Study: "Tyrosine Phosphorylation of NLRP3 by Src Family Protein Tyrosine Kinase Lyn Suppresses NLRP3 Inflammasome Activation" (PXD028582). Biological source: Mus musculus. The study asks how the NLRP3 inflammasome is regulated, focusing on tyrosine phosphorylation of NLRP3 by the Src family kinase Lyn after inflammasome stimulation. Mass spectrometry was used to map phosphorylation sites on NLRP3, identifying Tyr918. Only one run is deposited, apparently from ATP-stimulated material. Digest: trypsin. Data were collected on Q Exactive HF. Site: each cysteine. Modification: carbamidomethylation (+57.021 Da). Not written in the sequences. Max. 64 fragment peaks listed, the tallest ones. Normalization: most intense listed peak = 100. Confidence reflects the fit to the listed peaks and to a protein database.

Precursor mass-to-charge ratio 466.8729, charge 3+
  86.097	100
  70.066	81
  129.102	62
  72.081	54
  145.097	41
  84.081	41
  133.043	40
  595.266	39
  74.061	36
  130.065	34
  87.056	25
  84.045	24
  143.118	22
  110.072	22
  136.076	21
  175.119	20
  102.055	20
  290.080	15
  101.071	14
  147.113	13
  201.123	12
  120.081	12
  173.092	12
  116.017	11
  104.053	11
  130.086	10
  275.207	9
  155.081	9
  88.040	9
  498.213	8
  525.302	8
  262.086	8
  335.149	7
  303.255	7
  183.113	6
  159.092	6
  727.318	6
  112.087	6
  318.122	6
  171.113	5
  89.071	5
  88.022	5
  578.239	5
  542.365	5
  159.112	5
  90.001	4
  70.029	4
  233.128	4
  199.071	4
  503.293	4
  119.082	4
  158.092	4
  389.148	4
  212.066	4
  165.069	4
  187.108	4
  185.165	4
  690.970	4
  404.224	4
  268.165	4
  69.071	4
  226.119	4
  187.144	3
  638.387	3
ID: NNKWTCPYCR (prob. 80%)
Precursor neutral mass: 1397.597 Da
Interpreted peaks:
imm P 70.066
imm K-17 84.081
imm C(cam) 133.043
y(4) 595.266
imm T 74.061
a(1) 87.056
imm Y 136.076
y(1) 175.119
y(3) 498.213
y(2) 335.149
imm W 159.092
imm R-17 112.087
y(2)-17 318.122
y(4)-17 578.239
y(1)-17 158.092
b(2)-17 212.066